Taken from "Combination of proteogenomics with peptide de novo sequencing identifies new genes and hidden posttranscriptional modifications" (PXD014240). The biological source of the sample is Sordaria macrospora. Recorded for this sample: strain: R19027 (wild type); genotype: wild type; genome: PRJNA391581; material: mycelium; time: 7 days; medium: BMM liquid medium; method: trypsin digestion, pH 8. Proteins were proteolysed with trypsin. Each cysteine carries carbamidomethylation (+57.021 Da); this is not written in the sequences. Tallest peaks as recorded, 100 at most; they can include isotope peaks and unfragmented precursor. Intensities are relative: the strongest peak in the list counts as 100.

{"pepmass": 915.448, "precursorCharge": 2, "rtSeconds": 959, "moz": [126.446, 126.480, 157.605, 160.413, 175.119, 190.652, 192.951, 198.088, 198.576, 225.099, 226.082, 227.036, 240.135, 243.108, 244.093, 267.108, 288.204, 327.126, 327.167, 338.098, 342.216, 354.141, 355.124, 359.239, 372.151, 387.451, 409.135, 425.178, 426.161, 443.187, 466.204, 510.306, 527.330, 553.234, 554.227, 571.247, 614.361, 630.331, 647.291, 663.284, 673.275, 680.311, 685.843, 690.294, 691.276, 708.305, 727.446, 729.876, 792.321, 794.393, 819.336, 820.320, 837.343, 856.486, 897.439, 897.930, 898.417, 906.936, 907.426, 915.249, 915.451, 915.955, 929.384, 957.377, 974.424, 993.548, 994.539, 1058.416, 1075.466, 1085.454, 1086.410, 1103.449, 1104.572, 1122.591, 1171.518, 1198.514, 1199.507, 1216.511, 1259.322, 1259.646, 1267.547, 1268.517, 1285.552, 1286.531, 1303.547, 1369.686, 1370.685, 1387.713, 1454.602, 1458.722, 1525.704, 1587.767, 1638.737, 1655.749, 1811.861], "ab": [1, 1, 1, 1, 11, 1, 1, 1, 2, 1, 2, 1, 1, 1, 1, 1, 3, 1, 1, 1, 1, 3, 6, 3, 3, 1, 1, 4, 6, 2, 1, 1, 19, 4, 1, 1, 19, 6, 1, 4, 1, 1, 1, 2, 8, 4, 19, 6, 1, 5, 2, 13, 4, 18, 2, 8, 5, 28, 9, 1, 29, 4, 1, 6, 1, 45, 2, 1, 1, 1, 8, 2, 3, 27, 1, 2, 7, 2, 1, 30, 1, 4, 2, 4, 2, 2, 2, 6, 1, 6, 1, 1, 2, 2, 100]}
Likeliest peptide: QNEAQHEHELSPAALR, 0.99
PTMs: none
Formula: C76H120N26O27
Calculated monoisotopic mass: 1828.8816 Da
Matched intensity: 70%
Protein's organism: Sordaria macrospora
Precursor neutral mass: 1828.881 Da
Explained peaks:
- 993.548: y9
- 1259.646: y11
- 915.451: parent^2
- 906.936: parent-NH3^2
- 1122.591: y10
- 527.330: y5
- 727.446: y7
- 614.361: y6
- 856.486: y8
- 820.320: b7-NH3
- 175.119: y1
- 1086.410: b9-NH3
- 691.276: b6-NH3
- 1199.507: b10-NH3
- 426.161: b4-NH3
- 1387.713: y12
- 355.124: b3-NH3
- 957.377: b8-NH3
- 630.331: y11^2
- 729.876: y13^2
- 794.393: y14^2
- 1286.531: b11-NH3
- 708.305: b6
- 553.234: b5-H2O
- 837.343: b7
- 915.955: parent^2+i
- 425.178: b4-H2O
- 1104.572: y10-H2O
- 359.239: y3
- 288.204: y2
- 372.151: b3
- 354.141: b3-H2O
- 690.294: b6-H2O
- 1369.686: y12-H2O
- 1638.737: b15-NH3
- 1285.552: b11-H2O
- 819.336: b7-H2O
- 1103.449: b9
- 443.187: b4
- 226.082: b2-NH3
- 1198.514: b10-H2O
- 1370.685: y12-H2O+i
- 571.247: b5
- 243.108: b2
- 680.311: a6
- 267.108: int. HE
- 1587.767: y14
- 554.227: b5-NH3
- 510.306: y5-NH3
- 244.093: int. NE
- 225.099: b2-H2O
- 466.204: int. EAQH
- 342.216: y3-NH3
- 240.135: int. PAA
- 327.167: int. SPAA
- 685.843: y12-NH3^2